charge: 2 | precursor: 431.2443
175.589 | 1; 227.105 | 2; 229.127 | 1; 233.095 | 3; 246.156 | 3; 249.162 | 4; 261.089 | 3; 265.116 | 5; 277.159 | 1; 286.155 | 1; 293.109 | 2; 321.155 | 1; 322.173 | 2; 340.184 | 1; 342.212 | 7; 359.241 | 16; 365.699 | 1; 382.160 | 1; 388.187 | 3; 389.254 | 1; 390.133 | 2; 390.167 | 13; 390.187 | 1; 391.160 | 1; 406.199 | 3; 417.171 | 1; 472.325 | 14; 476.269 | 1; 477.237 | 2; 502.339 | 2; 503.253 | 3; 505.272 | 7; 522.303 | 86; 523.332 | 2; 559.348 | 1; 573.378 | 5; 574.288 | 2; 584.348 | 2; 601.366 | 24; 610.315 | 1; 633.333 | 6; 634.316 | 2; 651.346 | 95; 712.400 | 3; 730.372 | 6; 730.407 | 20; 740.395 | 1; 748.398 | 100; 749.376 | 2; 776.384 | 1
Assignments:
246.16  y2 +AR
359.24  y3 +I
522.30  y4 +Y
651.35  y5 +E
748.40  y6 +P
340.18  b3 +IPE
503.25  b4 +Y
229.13  y2-17
342.21  y3-17
505.27  y4-17
633.33  y5-18
634.32  y5-17
365.70  y6-18^2
322.17  b3-18
227.11  PE internal
388.19  EYI-18 internal
390.17  PEY internal
406.20  EYI internal
477.24  EYIA internal
574.29  PEYIA internal
Best candidate: IPEYIAR (confidence 99%)
Modified residues: none
Formula: C40H64N10O11
Theoretical neutral mass: 860.4756 Da
Matched intensity: 75%
Bonds covered: 5 of 6
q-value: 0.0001
Protein: Citrate synthase (gltA, Q57CZ1)
Protein positions: 285-291
Taxon: Brucella abortus
Another precursor seems to contribute: MEELIAR (2+, m/z 431.23): b2 261.09, b3 390.13, y4 472.33, y5 601.37, y6 730.41

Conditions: Taxonomy: Brucella abortus. Sample details: material: cell lysate; extract: Strep-tag affinity pull-down of MpcA (MagStrep XT beads). Proteins were proteolysed with trypsin. The spectra were recorded on timsTOF Pro.